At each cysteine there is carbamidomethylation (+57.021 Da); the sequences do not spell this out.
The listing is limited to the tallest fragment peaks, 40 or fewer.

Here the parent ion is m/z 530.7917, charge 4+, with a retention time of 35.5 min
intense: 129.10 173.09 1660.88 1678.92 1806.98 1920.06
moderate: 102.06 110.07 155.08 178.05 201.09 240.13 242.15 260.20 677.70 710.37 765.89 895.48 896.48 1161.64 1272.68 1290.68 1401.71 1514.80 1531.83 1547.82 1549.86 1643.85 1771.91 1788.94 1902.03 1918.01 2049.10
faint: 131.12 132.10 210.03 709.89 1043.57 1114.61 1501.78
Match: AELQEGARQKLHELQEKL, probable
PTMs: none; Calculated monoisotopic mass: 2119.1386 Da; Matched intensity: 54%; Bond coverage: 7 of 17; Protein's organism: Homo sapiens; Precursor neutral mass: 2119.138 Da; Order taken from the database: E5-L11, H12-E16
Marked peaks: 1920.06 [y16], 1806.98 [y15], 173.09 [a2], 1678.92 [y14], 201.09 [b2], 2049.10 [y17], 102.06 [immonium E], 896.48 [y7], 110.07 [immonium H], 895.48 [y15-NH3(2+)], 260.20 [y2], 242.15 [int. LQ], 132.10 [y1]

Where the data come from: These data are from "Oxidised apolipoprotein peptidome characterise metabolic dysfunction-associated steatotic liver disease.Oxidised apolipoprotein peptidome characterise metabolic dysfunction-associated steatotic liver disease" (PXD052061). Organism: Homo sapiens. Sample conditions: material: serum. Take into account that no protease digestion was applied to these peptides. Note that the instrument was Q Exactive.